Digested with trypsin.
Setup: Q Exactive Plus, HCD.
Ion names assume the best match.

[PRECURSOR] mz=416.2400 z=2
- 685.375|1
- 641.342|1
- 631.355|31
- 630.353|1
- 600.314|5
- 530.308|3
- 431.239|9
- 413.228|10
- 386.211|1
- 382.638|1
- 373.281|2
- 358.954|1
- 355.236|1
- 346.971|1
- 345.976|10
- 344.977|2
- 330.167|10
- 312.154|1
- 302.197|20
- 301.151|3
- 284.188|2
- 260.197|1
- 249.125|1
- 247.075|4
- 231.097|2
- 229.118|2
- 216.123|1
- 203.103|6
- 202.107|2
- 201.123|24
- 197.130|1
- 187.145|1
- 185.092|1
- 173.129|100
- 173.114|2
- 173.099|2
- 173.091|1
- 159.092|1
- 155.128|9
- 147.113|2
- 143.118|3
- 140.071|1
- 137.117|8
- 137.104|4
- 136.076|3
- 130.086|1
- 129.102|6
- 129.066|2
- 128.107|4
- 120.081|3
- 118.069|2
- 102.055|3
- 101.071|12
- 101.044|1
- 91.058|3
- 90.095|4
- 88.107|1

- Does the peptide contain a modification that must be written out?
  Yes, it is modified: a heavy SILAC label on K7.

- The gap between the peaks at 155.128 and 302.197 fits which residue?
  A residue mass of 147.068, that of phenylalanine (F), matches the observed gap of 147.069.

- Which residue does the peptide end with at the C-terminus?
  Lysine (K).

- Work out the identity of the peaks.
  m/z 102.06: imm E
m/z 120.08: imm F
m/z 137.12: y1-H2O+
m/z 155.13: y1+
m/z 173.13: a2+
m/z 201.12: b2+
m/z 229.12: VE internal
m/z 284.19: y2-H2O+
m/z 302.20: y2+
m/z 312.15: TVE-H2O internal
m/z 330.17: TVE internal
m/z 413.23: y3-H2O+
m/z 431.24: y3+
m/z 530.31: y4+
m/z 631.36: y5+

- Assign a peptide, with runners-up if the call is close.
  TVTVEFK(+8) (99%)

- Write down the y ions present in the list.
  y1, y2, y3, y4 and y5.